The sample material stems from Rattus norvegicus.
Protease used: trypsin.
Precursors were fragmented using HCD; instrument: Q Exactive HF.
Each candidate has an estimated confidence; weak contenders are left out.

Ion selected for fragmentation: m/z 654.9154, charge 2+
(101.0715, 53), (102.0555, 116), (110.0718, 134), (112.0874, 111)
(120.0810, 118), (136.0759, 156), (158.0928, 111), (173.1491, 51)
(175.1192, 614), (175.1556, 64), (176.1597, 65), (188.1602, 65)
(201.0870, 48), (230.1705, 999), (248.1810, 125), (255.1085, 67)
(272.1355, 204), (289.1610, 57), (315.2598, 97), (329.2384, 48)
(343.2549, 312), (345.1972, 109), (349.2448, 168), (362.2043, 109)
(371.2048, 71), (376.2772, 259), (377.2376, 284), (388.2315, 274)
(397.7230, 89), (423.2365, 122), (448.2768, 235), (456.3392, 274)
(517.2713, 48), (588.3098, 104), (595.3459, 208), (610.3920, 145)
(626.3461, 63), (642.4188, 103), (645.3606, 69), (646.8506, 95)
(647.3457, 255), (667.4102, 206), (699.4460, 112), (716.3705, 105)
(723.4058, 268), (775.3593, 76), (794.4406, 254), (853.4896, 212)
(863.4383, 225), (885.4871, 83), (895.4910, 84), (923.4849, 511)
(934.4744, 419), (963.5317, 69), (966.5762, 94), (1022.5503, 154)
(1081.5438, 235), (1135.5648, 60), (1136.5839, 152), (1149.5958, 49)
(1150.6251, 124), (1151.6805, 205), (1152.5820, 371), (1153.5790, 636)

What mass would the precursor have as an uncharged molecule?
It is 1307.816 Da, since (m/z − 1.00728) × 2 gives that value.

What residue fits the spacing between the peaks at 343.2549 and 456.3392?
The spacing of 113.0843 matches leucine or isoleucine (L/I), whose residue mass is 113.0841.

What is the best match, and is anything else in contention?
1. (tmt)-LIWGPHK(tmt), secure

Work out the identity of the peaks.
230.1705 (whole tag), 343.2549 (b1), 456.3392 (b2), 376.2772 (y1), 853.4896 (y5), 667.4102 (y4), 610.3920 (y3), 110.0718 (Imm-H), 699.4460 (b4), 642.4188 (b3), 315.2598 (a1), 966.5762 (y6)
Probably co-isolated: (tmt)-FAFQAEVNR [z=2] - 175.1192 (y1), 289.1610 (y2), 388.2315 (y3), 448.2768 (b2), 517.2713 (y4), 588.3098 (y5), 595.3459 (b3), 716.3705 (y6), 723.4058 (b4), 794.4406 (b5), 863.4383 (y7), 923.4849 (b6), 934.4744 (y8), 1022.5503 (b7)